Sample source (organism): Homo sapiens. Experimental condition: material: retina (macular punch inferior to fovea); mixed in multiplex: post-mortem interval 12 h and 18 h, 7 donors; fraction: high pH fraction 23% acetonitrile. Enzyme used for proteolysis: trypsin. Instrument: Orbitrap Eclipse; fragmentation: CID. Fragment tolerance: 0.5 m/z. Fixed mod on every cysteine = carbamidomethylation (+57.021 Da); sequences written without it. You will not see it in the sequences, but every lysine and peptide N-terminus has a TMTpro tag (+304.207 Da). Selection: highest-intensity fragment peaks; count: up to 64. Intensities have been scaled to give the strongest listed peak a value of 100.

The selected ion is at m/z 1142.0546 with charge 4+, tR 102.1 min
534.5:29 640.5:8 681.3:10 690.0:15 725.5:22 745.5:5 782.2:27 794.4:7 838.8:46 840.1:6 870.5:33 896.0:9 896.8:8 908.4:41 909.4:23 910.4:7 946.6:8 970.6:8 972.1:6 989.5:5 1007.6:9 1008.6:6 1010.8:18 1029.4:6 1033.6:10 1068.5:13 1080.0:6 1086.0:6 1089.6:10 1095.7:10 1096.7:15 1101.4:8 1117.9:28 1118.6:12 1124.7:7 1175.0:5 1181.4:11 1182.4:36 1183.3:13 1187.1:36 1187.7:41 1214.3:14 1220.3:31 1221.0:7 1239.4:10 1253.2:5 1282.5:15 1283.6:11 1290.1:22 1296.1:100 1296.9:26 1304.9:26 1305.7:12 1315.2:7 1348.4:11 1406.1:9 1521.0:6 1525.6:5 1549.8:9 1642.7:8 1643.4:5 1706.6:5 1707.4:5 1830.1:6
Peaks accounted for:
b19-H2O++ or b19-NH3++: 1296.1
b11++: 838.8
y8: 908.4
b17++: 1182.4
b5++: 534.5
b16++: 1117.9
b10++: 782.2
b19++: 1304.9
y8 iso1: 909.4
b9++: 725.5
b14++: 1010.8
b8++: 690.0
y11: 1282.5
b15++: 1068.5
b20++: 1348.4
y11 iso1: 1283.6
y6: 681.3
b18++: 1239.4
b12++: 896.0
b21++: 1406.1
y9: 1007.6
b25++: 1642.7
b13++: 946.6
b7++: 640.5
y7: 794.4
b23++: 1521.0
y9 iso1: 1008.6
y9-H2O: 989.5
y13: 1525.6
b26++: 1706.6
Call: TASAKPDVALLDTQDVENMSDDDGWQFVNLGDQQSF - 99%
PTMs: only the fixed ones
Chemical formula: C185[13C]14H304N46[15N]4O70S
Theoretical neutral mass: 4564.1837 Da
Error: +1.2 ppm
Intensity explained: 57%
Bond coverage: 23 of 35
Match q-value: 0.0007
Source protein: Ran-binding protein 6 (RANBP6, O60518)
Taxon: Homo sapiens
Observed mass: 4564.189 Da
Cleavage: one end was not made by the enzyme
Residues the ladder does not order: T1-K5, P6-D7, G24-W25, G31-F36